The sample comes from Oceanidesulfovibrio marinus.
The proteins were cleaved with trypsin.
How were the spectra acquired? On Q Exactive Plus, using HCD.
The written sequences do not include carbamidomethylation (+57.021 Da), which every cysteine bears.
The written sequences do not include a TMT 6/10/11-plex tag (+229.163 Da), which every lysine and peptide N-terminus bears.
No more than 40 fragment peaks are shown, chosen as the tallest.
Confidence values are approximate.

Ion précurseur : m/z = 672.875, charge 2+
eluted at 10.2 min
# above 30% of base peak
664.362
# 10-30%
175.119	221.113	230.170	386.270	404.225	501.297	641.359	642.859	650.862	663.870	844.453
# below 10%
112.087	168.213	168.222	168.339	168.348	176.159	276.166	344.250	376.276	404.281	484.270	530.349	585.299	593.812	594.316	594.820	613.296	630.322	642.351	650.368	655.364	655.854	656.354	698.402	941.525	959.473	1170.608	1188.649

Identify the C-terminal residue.
R, that is, arginine.

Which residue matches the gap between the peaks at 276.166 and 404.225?
The two peaks differ by 128.059; this matches glutamine (Q), residue mass 128.059.

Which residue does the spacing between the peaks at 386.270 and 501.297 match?
The gap is 115.027, which matches aspartate (D), residue mass 115.027.

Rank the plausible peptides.
RDLTPEQTR
Estimated probability: 99%

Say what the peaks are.
immonium R-NH3 (112.087); y(1) (175.119); intact tag (230.170); y(2) (276.166); b(1) (386.270); y(3) (404.225); b(2)-NH3 (484.270); b(2) (501.297); y(5)-NH3 (613.296); y(5) (630.322); prec-H2O++ (663.870); prec-NH3++ (664.362); b(4)-NH3 (698.402); y(7) (844.453); b(6) (941.525); y(8) (959.473)

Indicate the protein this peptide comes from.
NADH-quinone oxidoreductase subunit D (DQK91_08940, A0A6P1ZI24), residues 158 to 166.

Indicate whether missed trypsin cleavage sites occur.
The missed-cleavage count is 1, with no cut after R1.